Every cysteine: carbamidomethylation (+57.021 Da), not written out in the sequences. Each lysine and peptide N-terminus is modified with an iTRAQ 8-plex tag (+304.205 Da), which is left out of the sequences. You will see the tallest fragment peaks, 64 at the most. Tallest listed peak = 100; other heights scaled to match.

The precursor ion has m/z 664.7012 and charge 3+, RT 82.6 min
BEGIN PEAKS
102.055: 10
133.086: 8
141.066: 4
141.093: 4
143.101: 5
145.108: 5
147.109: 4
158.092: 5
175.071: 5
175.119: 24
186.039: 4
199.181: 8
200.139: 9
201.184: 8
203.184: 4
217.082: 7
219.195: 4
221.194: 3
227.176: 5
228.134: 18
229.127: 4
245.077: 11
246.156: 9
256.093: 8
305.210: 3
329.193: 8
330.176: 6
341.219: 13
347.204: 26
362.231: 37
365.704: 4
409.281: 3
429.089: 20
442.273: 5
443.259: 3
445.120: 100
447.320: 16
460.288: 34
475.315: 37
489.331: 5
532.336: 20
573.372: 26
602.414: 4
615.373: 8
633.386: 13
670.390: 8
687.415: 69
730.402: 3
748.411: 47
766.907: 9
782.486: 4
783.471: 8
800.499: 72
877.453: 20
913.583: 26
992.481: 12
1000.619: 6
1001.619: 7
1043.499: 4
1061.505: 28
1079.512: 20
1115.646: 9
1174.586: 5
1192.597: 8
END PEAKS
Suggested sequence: GLGTDEDSILNLLTAR - high, 99%
Modified residues: only the fixed ones; Precursor error: -1.2 ppm; Protein match: Annexin A5 (Anxa5, P14668); Neutral mass: 1991.082 Da
Peak annotations:
BEGIN PEAKS
102.055: 10 "E immonium"
133.086: 8 "?"
141.066: 4 "?"
141.093: 4 "?"
143.101: 5 "?"
145.108: 5 "?"
147.109: 4 "?"
158.092: 5 "y1-NH3"
175.071: 5 "?"
175.119: 24 "y1"
186.039: 4 "?"
199.181: 8 "int. IL-CO"
200.139: 9 "int. LN-CO"
201.184: 8 "?"
203.184: 4 "?"
217.082: 7 "int. TD"
219.195: 4 "?"
221.194: 3 "?"
227.176: 5 "int. IL"
228.134: 18 "int. LN"
229.127: 4 "y2-NH3"
245.077: 11 "int. DE"
246.156: 9 "y2"
256.093: 8 "?"
305.210: 3 "tag ion"
329.193: 8 "y3-H2O"
330.176: 6 "y3-NH3"
341.219: 13 "int. ILN"
347.204: 26 "y3"
362.231: 37 "b1"
365.704: 4 "?"
409.281: 3 "?"
429.089: 20 "?"
442.273: 5 "y4-H2O"
443.259: 3 "y4-NH3"
445.120: 100 "?"
447.320: 16 "a2"
460.288: 34 "y4"
475.315: 37 "b2"
489.331: 5 "?"
532.336: 20 "b3"
573.372: 26 "y5"
602.414: 4 "?"
615.373: 8 "b4-H2O"
633.386: 13 "b4"
670.390: 8 "y6-NH3"
687.415: 69 "y6"
730.402: 3 "b5-H2O"
748.411: 47 "b5"
766.907: 9 "?"
782.486: 4 "y7-H2O"
783.471: 8 "y7-NH3"
800.499: 72 "y7"
877.453: 20 "b6"
913.583: 26 "y8"
992.481: 12 "b7"
1000.619: 6 "y9"
1001.619: 7 "y9 M+1"
1043.499: 4 "?"
1061.505: 28 "b8-H2O"
1079.512: 20 "b8"
1115.646: 9 "y10"
1174.586: 5 "b9-H2O"
1192.597: 8 "b9"
END PEAKS

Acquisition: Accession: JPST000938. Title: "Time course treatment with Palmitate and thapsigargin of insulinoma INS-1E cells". Sample from Rattus rattus. Sample details: material: INS-1E insulinoma cells; strain: INS-1E. Digestion: trypsin. The instrument was LTQ Orbitrap Velos, and the fragmentation method was HCD.